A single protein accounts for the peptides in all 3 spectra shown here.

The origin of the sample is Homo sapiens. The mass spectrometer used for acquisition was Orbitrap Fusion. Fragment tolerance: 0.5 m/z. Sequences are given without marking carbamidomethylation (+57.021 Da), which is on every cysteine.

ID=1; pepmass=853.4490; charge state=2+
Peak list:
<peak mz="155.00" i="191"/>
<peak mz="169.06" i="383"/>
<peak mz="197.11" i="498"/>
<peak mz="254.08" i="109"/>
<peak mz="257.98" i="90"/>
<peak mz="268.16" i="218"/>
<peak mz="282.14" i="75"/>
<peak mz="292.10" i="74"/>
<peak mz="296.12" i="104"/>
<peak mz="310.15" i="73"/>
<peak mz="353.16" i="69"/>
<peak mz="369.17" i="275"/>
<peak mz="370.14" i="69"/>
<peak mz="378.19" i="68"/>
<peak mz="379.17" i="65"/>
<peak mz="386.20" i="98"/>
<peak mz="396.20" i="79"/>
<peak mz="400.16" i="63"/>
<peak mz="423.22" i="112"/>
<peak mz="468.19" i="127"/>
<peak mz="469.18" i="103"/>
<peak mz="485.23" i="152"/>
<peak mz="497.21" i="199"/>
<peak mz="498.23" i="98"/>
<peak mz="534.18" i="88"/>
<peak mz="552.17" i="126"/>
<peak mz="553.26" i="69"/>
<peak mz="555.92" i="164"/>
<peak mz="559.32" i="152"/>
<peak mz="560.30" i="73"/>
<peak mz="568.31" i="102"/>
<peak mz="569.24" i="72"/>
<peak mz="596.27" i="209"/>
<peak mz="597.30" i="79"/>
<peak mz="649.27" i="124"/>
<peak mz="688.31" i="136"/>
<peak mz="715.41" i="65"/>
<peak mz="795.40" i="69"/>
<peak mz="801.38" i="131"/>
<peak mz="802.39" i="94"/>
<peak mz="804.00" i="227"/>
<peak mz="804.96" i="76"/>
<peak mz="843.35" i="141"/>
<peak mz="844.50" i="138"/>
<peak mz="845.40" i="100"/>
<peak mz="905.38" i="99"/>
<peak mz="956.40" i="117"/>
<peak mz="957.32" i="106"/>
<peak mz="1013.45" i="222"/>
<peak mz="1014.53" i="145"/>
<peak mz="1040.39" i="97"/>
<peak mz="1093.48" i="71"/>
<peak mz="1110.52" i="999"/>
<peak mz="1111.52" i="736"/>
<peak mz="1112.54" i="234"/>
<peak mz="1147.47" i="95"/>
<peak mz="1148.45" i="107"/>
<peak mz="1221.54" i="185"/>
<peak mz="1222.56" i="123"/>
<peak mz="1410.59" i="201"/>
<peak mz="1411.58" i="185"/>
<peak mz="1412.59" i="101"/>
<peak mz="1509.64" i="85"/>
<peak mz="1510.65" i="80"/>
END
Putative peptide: VPVGDQPPDIEYQIK(+8), probability 99%
Interpreted peaks: 155.00: y1+, 169.06: a2+, 197.11: b2+, 268.16: y2+ or a3+, 296.12: b3+, 353.16: b4+, 378.19: y3-H2O+, 396.20: y3+, 468.19: b5+, 555.92: y9++, 559.32: y4+, 560.30: y4+ iso1, 568.31: a6+, 596.27: b6+, 597.30: b6+ iso1, 688.31: y5+, 801.38: y6+, 804.00: y14++, 905.38: b9+, 1013.45: y8+, 1014.53: y8+ iso1, 1093.48: y9-NH3+, 1110.52: y9+, 1111.52: y9+ iso1, 1147.47: b11+, 1221.54: y10-NH3+, 1222.56: y10-NH3+ iso1, 1410.59: y12+, 1411.58: y12+ iso1, 1509.64: y13+, 1510.65: y13+ iso1

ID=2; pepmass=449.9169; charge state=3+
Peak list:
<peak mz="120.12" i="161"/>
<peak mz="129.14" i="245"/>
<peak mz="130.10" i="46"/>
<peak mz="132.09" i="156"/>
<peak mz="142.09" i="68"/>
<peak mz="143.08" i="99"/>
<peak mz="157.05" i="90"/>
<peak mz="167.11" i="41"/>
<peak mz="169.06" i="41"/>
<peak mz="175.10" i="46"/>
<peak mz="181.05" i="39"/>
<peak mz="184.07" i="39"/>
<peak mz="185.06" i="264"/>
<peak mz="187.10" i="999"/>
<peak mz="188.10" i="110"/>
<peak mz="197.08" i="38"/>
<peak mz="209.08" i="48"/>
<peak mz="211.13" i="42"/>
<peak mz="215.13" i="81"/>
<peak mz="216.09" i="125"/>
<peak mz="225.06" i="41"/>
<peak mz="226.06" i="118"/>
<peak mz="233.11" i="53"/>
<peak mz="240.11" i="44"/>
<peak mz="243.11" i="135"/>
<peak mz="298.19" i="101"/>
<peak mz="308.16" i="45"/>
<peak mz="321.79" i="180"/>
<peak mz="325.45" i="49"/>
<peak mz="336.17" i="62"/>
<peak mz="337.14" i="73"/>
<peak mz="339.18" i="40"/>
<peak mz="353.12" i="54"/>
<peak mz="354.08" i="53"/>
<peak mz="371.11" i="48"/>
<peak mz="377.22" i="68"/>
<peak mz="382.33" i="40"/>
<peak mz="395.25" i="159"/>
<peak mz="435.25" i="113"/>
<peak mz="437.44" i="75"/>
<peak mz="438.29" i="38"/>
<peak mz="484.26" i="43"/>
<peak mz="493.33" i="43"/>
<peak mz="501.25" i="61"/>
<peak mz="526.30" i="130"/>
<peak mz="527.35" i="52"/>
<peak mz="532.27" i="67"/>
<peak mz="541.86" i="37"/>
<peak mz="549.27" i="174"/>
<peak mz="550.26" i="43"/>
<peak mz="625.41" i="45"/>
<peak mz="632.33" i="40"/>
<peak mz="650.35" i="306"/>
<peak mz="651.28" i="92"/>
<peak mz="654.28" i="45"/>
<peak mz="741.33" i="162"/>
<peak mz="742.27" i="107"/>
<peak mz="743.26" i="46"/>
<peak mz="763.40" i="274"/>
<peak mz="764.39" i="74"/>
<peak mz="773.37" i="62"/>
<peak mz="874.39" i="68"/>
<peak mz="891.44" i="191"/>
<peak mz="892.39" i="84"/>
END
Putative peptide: TLNQQLTNHIR(+10), probability 99%
Interpreted peaks: 167.11: y1-H2O+, 185.06: y1+, 187.10: a2+, 197.08: b2-H2O+, 215.13: b2+, 298.19: y2+, 382.33: y6++, 435.25: y3+, 532.27: y4-NH3+, 549.27: y4+, 550.26: y4+ iso1, 632.33: y5-H2O+, 650.35: y5+, 651.28: y5+ iso1, 763.40: y6+, 764.39: y6+ iso1, 891.44: y7+, 892.39: y7+ iso1

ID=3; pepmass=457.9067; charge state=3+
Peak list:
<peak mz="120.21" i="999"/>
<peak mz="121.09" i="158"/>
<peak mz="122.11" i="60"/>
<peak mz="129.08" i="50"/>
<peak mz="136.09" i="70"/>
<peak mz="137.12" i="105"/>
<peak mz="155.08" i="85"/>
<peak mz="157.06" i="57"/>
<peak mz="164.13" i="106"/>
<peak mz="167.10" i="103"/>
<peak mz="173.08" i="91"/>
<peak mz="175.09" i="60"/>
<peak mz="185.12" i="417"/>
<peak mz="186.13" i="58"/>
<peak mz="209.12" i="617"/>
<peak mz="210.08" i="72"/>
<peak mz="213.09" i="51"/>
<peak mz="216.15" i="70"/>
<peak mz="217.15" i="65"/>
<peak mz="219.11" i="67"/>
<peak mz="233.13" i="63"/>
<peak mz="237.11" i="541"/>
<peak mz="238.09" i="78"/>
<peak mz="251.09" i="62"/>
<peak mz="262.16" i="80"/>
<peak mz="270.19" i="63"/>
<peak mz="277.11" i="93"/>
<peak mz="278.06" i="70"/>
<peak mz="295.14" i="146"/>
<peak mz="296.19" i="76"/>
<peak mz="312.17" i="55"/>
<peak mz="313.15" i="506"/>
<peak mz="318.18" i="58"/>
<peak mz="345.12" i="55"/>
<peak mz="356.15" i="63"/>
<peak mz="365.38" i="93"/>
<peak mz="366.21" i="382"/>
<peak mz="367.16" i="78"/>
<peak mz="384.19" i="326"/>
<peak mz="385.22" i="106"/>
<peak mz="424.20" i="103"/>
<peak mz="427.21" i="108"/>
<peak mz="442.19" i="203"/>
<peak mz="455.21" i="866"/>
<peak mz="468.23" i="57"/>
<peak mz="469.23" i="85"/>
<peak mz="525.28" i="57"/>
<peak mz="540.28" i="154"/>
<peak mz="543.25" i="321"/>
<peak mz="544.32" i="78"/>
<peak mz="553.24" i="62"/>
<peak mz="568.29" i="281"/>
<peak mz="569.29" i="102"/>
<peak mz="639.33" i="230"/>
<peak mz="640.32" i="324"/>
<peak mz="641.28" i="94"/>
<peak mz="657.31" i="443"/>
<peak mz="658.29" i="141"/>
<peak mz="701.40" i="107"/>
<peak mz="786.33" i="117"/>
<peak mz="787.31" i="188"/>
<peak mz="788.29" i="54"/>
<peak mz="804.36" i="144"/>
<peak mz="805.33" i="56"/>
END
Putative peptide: HVFAIFNTEQR(+10), probability 99%
Interpreted peaks: 120.21: Imm-F, 157.06: y2++, 167.10: y1-H2O+, 185.12: y1+, 209.12: a2+, 219.11: b2-H2O+, 237.11: b2+, 295.14: y2-H2O+, 313.15: y2+, 356.15: a3+, 366.21: b3-H2O+, 367.16: b3-H2O+ iso1, 384.19: b3+, 385.22: b3+ iso1, 424.20: y3-H2O+, 427.21: a4+, 442.19: y3+, 455.21: b4+, 525.28: y4-H2O+, 543.25: y4+, 544.32: y4+ iso1, 568.29: b5+ or y9++, 639.33: y5-H2O+, 657.31: y5+, 658.29: y5+ iso1, 786.33: y6-H2O+, 787.31: y6-NH3+, 788.29: y6-NH3+ iso1, 804.36: y6+, 805.33: y6+ iso1

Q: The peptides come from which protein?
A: Dynamin-2 (DNM2, P50570).

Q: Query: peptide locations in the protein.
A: VPVGDQPPDIEYQIK (143-157), TLNQQLTNHIR (280-290), HVFAIFNTEQR (584-594).

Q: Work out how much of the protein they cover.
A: Coverage 4% (37/870 residues).